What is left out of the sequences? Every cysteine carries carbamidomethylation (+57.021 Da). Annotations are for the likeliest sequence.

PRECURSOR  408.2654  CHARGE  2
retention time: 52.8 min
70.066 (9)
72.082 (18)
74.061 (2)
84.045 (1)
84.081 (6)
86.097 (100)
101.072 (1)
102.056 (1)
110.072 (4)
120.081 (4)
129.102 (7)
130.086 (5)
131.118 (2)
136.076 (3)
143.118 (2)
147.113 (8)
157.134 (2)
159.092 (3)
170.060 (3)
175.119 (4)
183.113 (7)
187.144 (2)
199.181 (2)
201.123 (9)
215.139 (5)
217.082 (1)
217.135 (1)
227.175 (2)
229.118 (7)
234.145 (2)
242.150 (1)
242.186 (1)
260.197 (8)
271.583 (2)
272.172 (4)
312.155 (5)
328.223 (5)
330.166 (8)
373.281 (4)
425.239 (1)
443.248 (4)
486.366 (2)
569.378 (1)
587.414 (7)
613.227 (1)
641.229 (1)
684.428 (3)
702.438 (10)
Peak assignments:
147.113  y1
260.197  y2
373.281  y3
486.366  y4
587.414  y5
702.438  y6
229.118  b2
330.166  b3
443.248  b4
129.102  y1-H2O
130.086  y1-NH3
242.186  y2-H2O
684.428  y6-H2O
312.155  b3-H2O
425.239  b4-H2O
201.123  a2
187.144  int(TL-CO)
199.181  int(LL-CO)
215.139  int(TL)
217.082  int(DT)
227.175  int(LL)
328.223  int(TLL)
74.061  immonium T
84.081  immonium K-NH3
86.097  immonium L/I
Best hit: LDTLLLK, firm, 99%
Modifications: none
Precursor mass error: -0.2 ppm
Explained intensity: 73%
Backbone bonds with an ion: 6 of 6
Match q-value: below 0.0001
Source protein: Efflux transporter, RND family, MFP subunit (MXAN_0666, Q1DEI9)
Position in protein: 217-223
Taxon: Myxococcus xanthus
Neutral mass: 814.516 Da
Stretches of unproven order: none

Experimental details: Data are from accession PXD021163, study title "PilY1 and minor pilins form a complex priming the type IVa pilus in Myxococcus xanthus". Source organism: Myxococcus xanthus DK 1622. Proteins were proteolysed with trypsin. Spectra were acquired on Q Exactive.